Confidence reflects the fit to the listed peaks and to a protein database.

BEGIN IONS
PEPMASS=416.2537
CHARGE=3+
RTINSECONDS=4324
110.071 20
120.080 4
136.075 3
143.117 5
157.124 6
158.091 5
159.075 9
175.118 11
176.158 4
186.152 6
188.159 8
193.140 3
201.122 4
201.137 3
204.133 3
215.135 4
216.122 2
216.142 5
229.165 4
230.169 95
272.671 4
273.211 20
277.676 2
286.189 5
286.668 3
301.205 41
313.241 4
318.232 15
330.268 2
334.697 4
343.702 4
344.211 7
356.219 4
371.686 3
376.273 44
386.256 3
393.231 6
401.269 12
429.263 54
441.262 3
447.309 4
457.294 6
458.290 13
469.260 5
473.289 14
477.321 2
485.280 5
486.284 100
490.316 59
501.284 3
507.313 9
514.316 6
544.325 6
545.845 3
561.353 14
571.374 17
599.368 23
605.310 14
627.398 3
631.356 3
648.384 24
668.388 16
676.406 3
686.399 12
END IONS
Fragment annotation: 486.284 is b3; 230.169 is whole tag; 490.316 is y2; 429.263 is b2; 376.273 is y1; 301.205 is b1; 648.384 is y4; 599.368 is b4; 273.211 is a1; 571.374 is a4; 668.388 is b5-H2O; 473.289 is y2-NH3; 561.353 is y3; 458.290 is a3; 401.269 is a2; 686.399 is b5; 159.075 is internal SA; 544.325 is y3-NH3; 469.260 is b3-NH3; 201.122 is internal IS; 631.356 is y4-NH3
Putative IDs:
  [TMT6plex]-AQGISANK[TMT6plex]	99%
Mods: a TMT 6/10/11-plex tag on the N-terminus and a TMT 6/10/11-plex tag on K8
Molecular formula: C48[13C]8H97N13[15N]2O16
Monoisotopic mass: 1245.7447 Da
Mass error: -4.3 ppm
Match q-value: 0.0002
Stretches of unproven order: none

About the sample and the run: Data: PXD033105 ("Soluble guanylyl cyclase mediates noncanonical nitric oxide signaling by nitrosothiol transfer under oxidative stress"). Organisms in this study: Mus musculus and Rattus norvegicus. The protein sample was treated with trypsin for digestion. Spectra from Q Exactive HF.